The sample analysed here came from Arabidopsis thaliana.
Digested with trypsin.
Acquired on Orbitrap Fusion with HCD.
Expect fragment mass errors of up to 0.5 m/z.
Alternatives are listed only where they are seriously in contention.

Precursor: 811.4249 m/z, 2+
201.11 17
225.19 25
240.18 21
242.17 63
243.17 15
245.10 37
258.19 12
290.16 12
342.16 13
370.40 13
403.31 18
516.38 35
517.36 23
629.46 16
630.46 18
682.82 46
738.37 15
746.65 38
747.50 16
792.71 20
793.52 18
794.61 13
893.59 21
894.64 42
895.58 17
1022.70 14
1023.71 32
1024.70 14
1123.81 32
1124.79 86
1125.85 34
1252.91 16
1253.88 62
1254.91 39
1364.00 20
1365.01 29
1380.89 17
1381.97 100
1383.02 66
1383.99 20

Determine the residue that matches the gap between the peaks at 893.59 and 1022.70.
The separation is 129.11, consistent with glutamate (E) at residue mass 129.04.

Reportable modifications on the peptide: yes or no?
No, nothing to report.

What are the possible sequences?
IQQETETYILLDR, 99%

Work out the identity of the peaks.
- 242.17: b2
- 516.38: y4
- 1123.81: y9
- 225.19: b2-NH3
- 893.59: y7
- 792.71: y6
- 403.31: y3
- 1380.89: y11
- 629.46: y5
- 1252.91: y10
- 1022.70: y8
- 342.16: a3
- 370.40: b3
- 290.16: y2

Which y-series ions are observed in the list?
y2, y3, y4, y5, y6, y7, y8, y9, y10 and y11.

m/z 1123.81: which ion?
m/z 1123.81 is labelled y9, which refers to the last 9 residues (TETYILLDR), charge 1+.

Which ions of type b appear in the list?
b2 and b3.